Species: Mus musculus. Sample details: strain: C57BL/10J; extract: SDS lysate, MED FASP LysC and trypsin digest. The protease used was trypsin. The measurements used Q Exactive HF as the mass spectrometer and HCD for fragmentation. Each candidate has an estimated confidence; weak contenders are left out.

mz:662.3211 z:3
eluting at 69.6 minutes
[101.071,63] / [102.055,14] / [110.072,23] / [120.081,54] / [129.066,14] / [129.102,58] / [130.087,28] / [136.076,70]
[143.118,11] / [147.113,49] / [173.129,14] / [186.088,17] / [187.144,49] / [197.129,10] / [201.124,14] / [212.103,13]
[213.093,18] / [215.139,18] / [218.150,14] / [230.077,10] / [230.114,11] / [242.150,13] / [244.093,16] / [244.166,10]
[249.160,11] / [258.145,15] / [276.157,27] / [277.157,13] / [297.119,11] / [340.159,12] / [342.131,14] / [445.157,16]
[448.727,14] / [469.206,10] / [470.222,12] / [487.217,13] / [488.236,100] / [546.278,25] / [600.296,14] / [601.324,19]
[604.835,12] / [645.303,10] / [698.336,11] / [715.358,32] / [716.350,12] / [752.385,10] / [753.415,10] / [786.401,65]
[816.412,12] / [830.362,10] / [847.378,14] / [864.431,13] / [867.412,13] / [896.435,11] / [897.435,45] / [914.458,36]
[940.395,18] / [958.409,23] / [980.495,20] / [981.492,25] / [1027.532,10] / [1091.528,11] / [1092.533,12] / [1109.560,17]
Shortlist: {"AGTQELDDQIQANLPDEK": "very high, 99%"}
PTMs: none; Molecular formula: C82H133N23O34; Precursor mass error: +1.5 ppm; Matched intensity: 58%; Bonds covered: 13 of 17; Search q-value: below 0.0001; Taxon: Mus musculus; Precursor neutral mass: 1983.941 Da
Assigned peaks: a2 = 101.071, imm E = 102.055, b2 = 129.066, y1-H2O = 129.102, y1-NH3 = 130.087, y1 = 147.113, int AN = 186.088, b3-H2O = 212.103, b3 = 230.114, int QI = 242.150, int DQ = 244.093, y2-H2O = 258.145, y2 = 276.157, b4-H2O = 340.159, int PDE = 342.131, y8-H2O++ = 448.727, b5-H2O = 469.206, y4-H2O = 470.222, b5 = 487.217, y4 = 488.236, b6 = 600.296, y5 = 601.324, y6-NH3 = 698.336, y6 = 715.358, y7 = 786.401, b8 = 830.362, y8-H2O = 896.435, y8-NH3 = 897.435, y8 = 914.458, b9-H2O = 940.395, b9 = 958.409, y9 = 1027.532